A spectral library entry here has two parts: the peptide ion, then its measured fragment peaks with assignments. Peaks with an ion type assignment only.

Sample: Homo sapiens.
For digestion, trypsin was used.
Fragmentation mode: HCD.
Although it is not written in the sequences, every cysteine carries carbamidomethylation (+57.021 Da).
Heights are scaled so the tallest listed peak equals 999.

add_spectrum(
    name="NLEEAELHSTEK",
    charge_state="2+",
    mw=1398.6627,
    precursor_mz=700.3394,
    mzs=np.array([102.055, 110.072, 129.102, 130.087, 147.113, 200.139, 211.107, 215.139, 228.134, 241.083, 243.134, 258.145, 259.093, 276.156, 312.119, 330.129, 339.167, 340.149, 357.177, 377.203, 464.236, 486.221, 513.248, 557.260, 577.770, 583.281, 586.775, 601.295, 643.318, 686.301, 691.830, 714.377, 825.405, 843.424, 914.458, 1025.493, 1026.470, 1043.501, 1154.535, 1172.543]),
    intensities=np.array([91, 59, 93, 41, 81, 999, 86, 51, 433, 28, 66, 45, 40, 17, 33, 35, 17, 60, 241, 75, 173, 49, 26, 28, 93, 31, 60, 230, 81, 28, 55, 213, 29, 166, 289, 106, 57, 471, 137, 595]),
    annotation=["imm(E)", "imm(H)", "y1-H2O", "y1-NH3", "y1", "a2", "b2-NH3", "int. LE-CO", "b2", "int. EE-H2O", "int. LE", "y2-H2O", "int. EE", "y2", "int. EEA-H2O", "int. EEA", "b3-H2O", "b3-NH3", "b3", "y3", "y4", "b4", "y9-H2O++", "b5", "y10-H2O++", "y5-H2O", "y10++", "y5", "y11++", "b6", "prec-NH3++", "y6", "y7-H2O", "y7", "y8", "y9-H2O", "y9-NH3", "y9", "y10-H2O", "y10"]
)
Confidence: 0.99

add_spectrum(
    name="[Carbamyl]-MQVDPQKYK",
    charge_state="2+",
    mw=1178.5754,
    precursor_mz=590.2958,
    mzs=np.array([129.102, 130.086, 136.075, 147.058, 147.112, 175.053, 200.139, 226.118, 228.134, 275.117, 286.085, 292.165, 303.111, 310.175, 332.194, 341.145, 343.160, 354.213, 438.270, 440.212, 469.239, 494.265, 494.757, 503.270, 517.275, 566.327, 663.380, 760.397, 778.407, 877.476, 987.519, 988.508, 1005.533]),
    intensities=np.array([251, 70, 103, 127, 105, 218, 45, 237, 32, 40, 75, 63, 221, 139, 142, 61, 54, 256, 171, 33, 51, 109, 115, 37, 177, 45, 999, 34, 251, 297, 34, 104, 74]),
    annotation=["y1-H2O", "y1-NH3", "imm(Y)", "a1", "y1", "b1", "int. QV-CO", "int. PQ", "int. QV", "a2", "b2-NH3", "y2-H2O", "b2", "y2", "y5++", "int. DPQ", "int. QVD", "int. PQK", "y3", "int. QVDP", "int. DPQK", "y8-H2O++", "y8-NH3++", "y8++", "int. PQKY", "y4", "y5", "y6-H2O", "y6", "y7", "y8-H2O", "y8-NH3", "y8"]
)
Confidence: 0.99

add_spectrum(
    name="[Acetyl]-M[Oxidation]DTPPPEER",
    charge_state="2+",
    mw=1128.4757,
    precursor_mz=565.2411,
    mzs=np.array([162.057, 175.118, 189.086, 190.052, 195.112, 199.070, 199.107, 209.090, 217.081, 227.101, 241.080, 265.630, 287.068, 304.160, 305.078, 314.158, 324.153, 342.129, 356.142, 362.682, 388.116, 406.125, 433.201, 453.197, 461.715, 513.227, 530.254, 550.249, 610.283, 627.306, 706.351, 707.336, 724.358, 825.404, 922.421, 940.431]),
    intensities=np.array([93, 100, 89, 798, 26, 15, 13, 19, 190, 18, 35, 28, 30, 189, 128, 175, 15, 44, 15, 232, 62, 76, 14, 23, 38, 16, 217, 32, 23, 386, 26, 54, 999, 94, 85, 132]),
    annotation=["a1", "y1", "int. DT-CO", "b1", "int. PP", "int. DT-H2O", "int. TP", "int. PE-H2O", "int. DT", "int. PE", "b2-CH4SO", "y4++", "b2-H2O", "y2", "b2", "y5++", "int. PPE", "b3-CH4SO", "int. PEE", "y6++", "b3-H2O", "b3", "y3", "int. PPEE", "y8-H2O++", "y4-NH3", "y4", "int. PPPEE", "y5-NH3", "y5", "y6-H2O", "y6-NH3", "y6", "y7", "y8-H2O", "y8"]
)
Confidence: 0.99